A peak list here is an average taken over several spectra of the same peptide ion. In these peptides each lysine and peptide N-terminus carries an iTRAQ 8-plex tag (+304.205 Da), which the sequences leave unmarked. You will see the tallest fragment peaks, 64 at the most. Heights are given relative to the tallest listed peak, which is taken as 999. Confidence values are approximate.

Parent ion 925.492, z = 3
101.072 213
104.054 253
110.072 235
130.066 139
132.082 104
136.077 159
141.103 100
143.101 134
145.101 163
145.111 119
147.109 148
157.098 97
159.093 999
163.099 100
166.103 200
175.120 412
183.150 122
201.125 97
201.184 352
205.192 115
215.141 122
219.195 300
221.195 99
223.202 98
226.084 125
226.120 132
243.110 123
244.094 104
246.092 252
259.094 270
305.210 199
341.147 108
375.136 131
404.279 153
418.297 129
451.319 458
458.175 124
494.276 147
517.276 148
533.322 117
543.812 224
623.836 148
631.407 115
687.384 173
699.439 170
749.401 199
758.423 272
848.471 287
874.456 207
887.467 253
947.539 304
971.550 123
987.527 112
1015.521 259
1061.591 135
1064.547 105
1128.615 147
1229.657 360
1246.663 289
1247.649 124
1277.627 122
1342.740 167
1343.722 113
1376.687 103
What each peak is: 159.093 [immonium W], 175.120 [y1], 1229.657 [y11], 947.539 [b6], 1246.663 [b9], 848.471 [b5], 758.423 [y7], 1015.521 [y9], 887.467 [y8], 101.072 [immonium Q], 749.401 [b4], 305.210 [tag ion], 687.384 [y6], 1342.740 [y12], 404.279 [b1], 517.276 [y4], 1128.615 [y10], 1061.591 [b7], 1247.649 [b9 iso1], 533.322 [b2], 1343.722 [y12 iso1]
Peptide: VEESVVNQGWITLQEAGINLDR, probability 99%
PTMs: only the fixed ones; Chemical formula: C114[13C]7H196N33[15N]O40; Calculated mass: 2773.4553 Da; Intensity explained: 44%; Cleavages seen: 16 of 21; Source protein: Bifunctional ligase/repressor BirA (birA, P06709); Residues the ladder does not order: E3-S4, Q8-G9, G17-I18, N19-D21

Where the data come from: The sample under study is from Escherichia coli. The fragments were produced by HCD.